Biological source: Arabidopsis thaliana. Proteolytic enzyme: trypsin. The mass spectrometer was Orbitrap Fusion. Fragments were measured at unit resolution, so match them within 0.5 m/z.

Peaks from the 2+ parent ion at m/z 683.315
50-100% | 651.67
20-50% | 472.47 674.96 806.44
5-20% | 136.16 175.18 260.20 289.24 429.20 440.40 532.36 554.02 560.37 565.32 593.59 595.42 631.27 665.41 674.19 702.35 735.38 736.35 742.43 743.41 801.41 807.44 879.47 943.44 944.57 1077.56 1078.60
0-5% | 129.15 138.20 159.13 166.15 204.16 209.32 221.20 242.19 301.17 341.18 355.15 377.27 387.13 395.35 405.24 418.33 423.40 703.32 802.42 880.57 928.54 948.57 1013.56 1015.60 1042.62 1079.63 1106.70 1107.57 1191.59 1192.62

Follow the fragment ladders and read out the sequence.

The precursor m/z of 683.315 at charge 2+ translates to a neutral mass of 1364.615 Da.

y series, read from the C-terminus, beginning at water plus a proton (19.018):
y1 175.18: +156.16 = R
y2 289.24: +114.06 = N
y3 418.33: +129.09 = E
y4 565.32: +146.99 = tentatively F, or M(+15.99)
y6 735.38: +170.06 = a gap, perhaps A + V, or G + L/I
y7 806.44: +71.06 = A
y8 943.44: +137.00 = H
y9 1106.70: +163.26 = Y
Delta (MH+ - last y): 258.92 = a gap, perhaps C(+57.02) + V, or K/Q + M

Series: b; read from: N-terminus; start: a proton (1.007):
b2 159.13: +158.12 = a gap, perhaps A + S, or G + T
b3 260.20: +101.07 = T
b5 560.37: +300.17 = a gap, perhaps H + Y, or N + W
b6 631.27: +70.90 = A
b7 702.35: +71.08 = A
b8 801.41: +99.06 = V
b9 948.57: +147.16 = tentatively F, or M(+15.99)
b10 1077.56: +128.99 = E
b11 1191.59: +114.03 = N
MH+ less water exceeds the last b ion by 156.02, corresponding to R

What the steps support is <158.12>TYHAAV<147.16>ENR; they leave the rest open.

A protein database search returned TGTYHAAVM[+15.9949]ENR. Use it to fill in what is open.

Gap 158.12 -> TG (158.069)
Gap 147.16 -> M[+15.9949] (147.035)
The peptide's calculated mass is 1364.614 Da.

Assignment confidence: 0.99
Ion assignments:
| m/z | ion |
|---|---|
| 136.16 | Imm-Y |
| 159.13 | b2 |
| 175.18 | y1 |
| 242.19 | b3-H2O |
| 260.20 | b3 |
| 289.24 | y2 |
| 395.35 | a4 |
| 405.24 | b4-H2O |
| 418.33 | y3 |
| 472.47 | y8++ |
| 532.36 | a5 |
| 554.02 | y9++ |
| 560.37 | b5 |
| 565.32 | y4 |
| 631.27 | b6 |
| 674.19 | p-H2O++ |
| 702.35 | b7 |
| 703.32 | b7 isotope |
| 735.38 | y6 |
| 736.35 | y6 isotope |
| 801.41 | b8 |
| 802.42 | b8 isotope |
| 806.44 | y7 |
| 807.44 | y7 isotope |
| 943.44 | y8 |
| 944.57 | y8 isotope |
| 948.57 | b9 |
| 1077.56 | b10 |
| 1106.70 | y9 |
| 1107.57 | y9 isotope |
| 1191.59 | b11 |